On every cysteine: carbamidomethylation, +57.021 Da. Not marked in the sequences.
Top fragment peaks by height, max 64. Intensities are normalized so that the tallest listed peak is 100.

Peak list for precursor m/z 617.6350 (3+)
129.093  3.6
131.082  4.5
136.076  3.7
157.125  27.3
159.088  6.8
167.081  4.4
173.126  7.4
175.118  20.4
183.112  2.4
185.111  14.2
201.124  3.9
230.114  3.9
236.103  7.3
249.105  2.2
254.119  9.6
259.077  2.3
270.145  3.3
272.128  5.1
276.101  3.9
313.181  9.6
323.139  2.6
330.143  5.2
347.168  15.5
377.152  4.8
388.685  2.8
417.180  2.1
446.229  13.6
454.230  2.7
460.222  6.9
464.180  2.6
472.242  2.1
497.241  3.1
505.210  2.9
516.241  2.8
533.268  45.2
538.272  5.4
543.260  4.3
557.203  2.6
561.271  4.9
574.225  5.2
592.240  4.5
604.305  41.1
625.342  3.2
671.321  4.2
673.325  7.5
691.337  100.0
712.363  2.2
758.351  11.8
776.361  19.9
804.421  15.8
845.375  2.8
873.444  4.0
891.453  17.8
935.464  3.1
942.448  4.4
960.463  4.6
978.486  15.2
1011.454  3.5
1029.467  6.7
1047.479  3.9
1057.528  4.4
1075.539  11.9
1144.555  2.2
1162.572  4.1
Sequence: AIQM(ox)TQSPSSLSASVGDR (99%)
Monoisotopic mass: 1849.8840 Da | Explained intensity: 70% | Bond coverage: 12 of 17 | Protein match: Immunoglobulin kappa variable 1-6 (IGKV1-6, A0A0C4DH72) | Residues: 23-40 | Species: Homo sapiens
Assignments: 175.12 (y1) | 183.11 (int. SL-H2O) | 201.12 (int. SL) | 230.11 (int. TQ) | 276.10 (int. QM(ox)) | 330.14 (y3-NH3) | 347.17 (y3) | 377.15 (int. QM(ox)T) | 460.22 (b4) | 464.18 (int. M(ox)TQS) | 472.24 (int. PSSLS) | 505.21 (int. QM(ox)TQ) | 516.24 (y5-NH3) | 533.27 (y5) | 538.27 (y11 2+) | 543.26 (b5-H2O) | 561.27 (b5) | 604.31 (y6) | 671.32 (b6-H2O) | 673.33 (y7-H2O) | 691.34 (y7) | 712.36 (b7-CH4SO) | 758.35 (b7-H2O) | 776.36 (b7) | 804.42 (y8) | 873.44 (y9-H2O) | 891.45 (y9) | 978.49 (y10) | 1029.47 (b10-H2O) | 1047.48 (b10) | 1057.53 (y11-H2O) | 1075.54 (y11) | 1144.56 (y12-H2O) | 1162.57 (y12)

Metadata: The biological material was derived from Homo sapiens. Sample conditions: material: amniotic fluid. Enzyme used for proteolysis: trypsin. Measured on Orbitrap Exploris 480.